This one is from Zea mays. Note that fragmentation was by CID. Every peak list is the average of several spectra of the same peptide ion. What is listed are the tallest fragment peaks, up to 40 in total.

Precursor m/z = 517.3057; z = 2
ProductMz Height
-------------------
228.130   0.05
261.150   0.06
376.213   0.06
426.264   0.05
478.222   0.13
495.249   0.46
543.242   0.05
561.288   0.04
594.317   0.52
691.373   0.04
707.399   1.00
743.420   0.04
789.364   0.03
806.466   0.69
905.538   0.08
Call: GAVVLVYANK
Conf.: confident
Formula: C48H80N12O13 | Calculated mass: 1032.5968 Da | Share of listed intensity explained: 92% | Stretches of unproven order: G1-A2, Y7-A8, N9-K10
Assignments: b3 = 228.130, y2 = 261.150, internal LVY = 376.213, y4-NH3 = 478.222, y4 = 495.249, y5 = 594.317, y6 = 707.399, y7 = 806.466, y8 = 905.538